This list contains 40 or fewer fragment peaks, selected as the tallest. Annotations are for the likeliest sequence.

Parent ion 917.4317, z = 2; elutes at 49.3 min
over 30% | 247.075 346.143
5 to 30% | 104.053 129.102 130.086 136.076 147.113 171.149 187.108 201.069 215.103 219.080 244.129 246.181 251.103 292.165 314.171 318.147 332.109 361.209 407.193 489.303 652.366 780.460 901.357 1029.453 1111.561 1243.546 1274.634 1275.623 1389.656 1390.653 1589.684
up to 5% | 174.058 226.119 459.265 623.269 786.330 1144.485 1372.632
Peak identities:
104.053	imm(M)
129.102	y1-H2O
130.086	y1-NH3
136.076	imm(Y)
147.113	y1
187.108	internal DV-CO
215.103	internal DV
219.080	a2
244.129	internal DK
246.181	y2
247.075	b2
251.103	internal YS
292.165	internal KY
314.171	internal DVV
318.147	a3
332.109	internal SED
346.143	b3
361.209	y3
407.193	internal DKY
489.303	y4
652.366	y5
780.460	y6
786.330	b13-NH3^2
1111.561	y9
1274.634	y10
1372.632	y11-NH3
1389.656	y11
1390.653	y11+i
Best match: MDVVDYSEDKYKDVK (high, 99%)
Modified residues: none
Molecular formula: C80H124N18O29S
Monoisotopic mass: 1832.8502 Da

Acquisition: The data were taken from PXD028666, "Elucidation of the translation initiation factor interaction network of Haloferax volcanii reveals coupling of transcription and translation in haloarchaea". Taxonomy: Haloferax volcanii. Nickel-chelating Sepharose affinity eluates dialyzed, trypsin digested, C18 desalted; nanoLC on 50 cm C18 column, Orbitrap Velos Pro, data-dependent CID or HCD MS/MS; Proteome Discoverer SEQUEST search. Conditions of this sample: material: cytoplasmic extract, nickel affinity eluate; extract: His6-tag co-affinity isolation, tryptic digest. The protease here was trypsin. Instrument used: LTQ Orbitrap Velos. Fragmentation used: HCD.